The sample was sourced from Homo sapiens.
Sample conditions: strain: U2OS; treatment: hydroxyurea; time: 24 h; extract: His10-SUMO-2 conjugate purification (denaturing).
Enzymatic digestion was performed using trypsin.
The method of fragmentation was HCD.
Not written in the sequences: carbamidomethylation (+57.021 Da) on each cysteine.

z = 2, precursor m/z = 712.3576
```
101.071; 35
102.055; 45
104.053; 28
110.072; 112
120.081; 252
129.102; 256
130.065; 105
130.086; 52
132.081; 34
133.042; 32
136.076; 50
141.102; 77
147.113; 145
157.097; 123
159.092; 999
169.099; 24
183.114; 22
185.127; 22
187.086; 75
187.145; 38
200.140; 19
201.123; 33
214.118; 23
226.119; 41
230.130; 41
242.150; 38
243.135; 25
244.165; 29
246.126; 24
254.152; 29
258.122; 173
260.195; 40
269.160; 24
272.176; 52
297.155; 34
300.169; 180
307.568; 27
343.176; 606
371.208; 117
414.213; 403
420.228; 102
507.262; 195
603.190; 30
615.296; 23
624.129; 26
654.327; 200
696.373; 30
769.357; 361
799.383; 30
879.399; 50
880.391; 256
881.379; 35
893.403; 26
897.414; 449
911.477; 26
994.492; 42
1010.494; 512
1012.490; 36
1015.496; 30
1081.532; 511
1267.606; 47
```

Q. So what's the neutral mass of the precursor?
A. That works out to 1422.701 Da: (m/z − 1.00728) × 2.

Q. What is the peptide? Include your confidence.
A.
1. [Carbamyl]-LWALQDFSCLK (confidence 99%)

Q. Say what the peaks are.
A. 147.113 -> y1+ | 260.195 -> y2+ | 420.228 -> y3+ | 507.262 -> y4+ | 654.327 -> y5+ | 769.357 -> y6+ | 897.414 -> y7+ | 1010.494 -> y8+ | 1081.532 -> y9+ | 1267.606 -> y10+ | 157.097 -> b1+ | 343.176 -> b2+ | 414.213 -> b3+ | 130.086 -> y1-NH3+ | 879.399 -> y7-H2O+ | 880.391 -> y7-NH3+ | 129.102 -> a1+ | 185.127 -> internal AL | 230.130 -> internal WA-CO | 242.150 -> internal LQ | 258.122 -> internal WA | 371.208 -> internal WAL | 101.071 -> imm(Q) | 120.081 -> imm(F) | 133.042 -> imm(C(cam)) | 159.092 -> imm(W)

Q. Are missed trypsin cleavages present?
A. None.

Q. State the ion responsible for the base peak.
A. Peak m/z 159.092 -> imm(W): the immonium ion of tryptophan.

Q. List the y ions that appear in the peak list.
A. y1, y2, y3, y4, y5, y6, y7, y8, y9 and y10.